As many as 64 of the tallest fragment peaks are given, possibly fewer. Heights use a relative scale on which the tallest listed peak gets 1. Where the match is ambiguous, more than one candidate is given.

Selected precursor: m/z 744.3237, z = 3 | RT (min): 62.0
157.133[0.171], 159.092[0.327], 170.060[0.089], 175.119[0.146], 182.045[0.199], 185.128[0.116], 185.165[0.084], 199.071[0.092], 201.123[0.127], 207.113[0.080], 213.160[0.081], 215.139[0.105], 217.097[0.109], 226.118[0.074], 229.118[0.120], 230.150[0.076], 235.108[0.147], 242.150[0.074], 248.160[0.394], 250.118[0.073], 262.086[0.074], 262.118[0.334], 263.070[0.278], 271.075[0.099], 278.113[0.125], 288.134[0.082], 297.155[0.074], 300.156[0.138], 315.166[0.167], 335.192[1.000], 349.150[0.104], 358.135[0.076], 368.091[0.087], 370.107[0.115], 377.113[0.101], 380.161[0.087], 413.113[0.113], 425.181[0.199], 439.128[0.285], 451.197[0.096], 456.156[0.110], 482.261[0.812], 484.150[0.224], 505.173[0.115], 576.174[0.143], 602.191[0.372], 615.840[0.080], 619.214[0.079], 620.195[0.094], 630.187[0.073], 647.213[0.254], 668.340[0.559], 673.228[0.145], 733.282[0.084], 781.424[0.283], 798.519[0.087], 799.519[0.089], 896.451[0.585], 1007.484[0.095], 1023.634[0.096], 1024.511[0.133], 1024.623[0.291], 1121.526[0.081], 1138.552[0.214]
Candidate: AC[Trioxidation]FNYALDM[Oxidation]NQDLWFSTK
Match confidence: good, 85%
Next best: none of these, speculative, 15%
Theoretical neutral mass: 2229.9347 Da
Mass error: +6.5 ppm
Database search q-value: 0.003
Measured neutral mass: 2229.949 Da
Assignments: 157.133 is internal-AL-CO, 185.128 is internal-AL, 201.123 is internal-LD-CO, 207.113 is internal-YA-CO, 229.118 is internal-LD, 230.150 is y2-H2O, 235.108 is internal-YA, 248.160 is y2, 250.118 is internal-NY-CO, 262.086 is internal-M[Oxidation]N, 262.118 is internal-FN, 263.070 is internal-DM[Oxidation], 278.113 is internal-NY, 300.156 is internal-ALD, 335.192 is y3, 349.150 is internal-NYA, 358.135 is internal-NQD, 370.107 is b3, 377.113 is internal-DM[Oxidation]N, 413.113 is internal-C[Trioxidation]FN, 425.181 is internal-FNY, 456.156 is a4, 482.261 is y4, 484.150 is b4, 505.173 is internal-DM[Oxidation]NQ, 576.174 is internal-C[Trioxidation]FNY, 619.214 is a5, 630.187 is b5-NH3, 647.213 is b5, 668.340 is y5, 781.424 is y6, 896.451 is y7, 1007.484 is y8-NH3, 1024.511 is y8, 1121.526 is y9-NH3, 1138.552 is y9

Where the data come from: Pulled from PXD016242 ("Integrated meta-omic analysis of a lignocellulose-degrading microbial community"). Sample details: organism: SEM1b microbial consortium (Ruminiclostridium thermocellum, Coprothermobacter proteolyticus, Methanothermobacter thermautotrophicus and others); material: cells from culture; medium: spruce cellulose medium; time: 23 h. Proteins were cut into peptides with trypsin. Fragmentation by HCD; spectra measured on Q Exactive.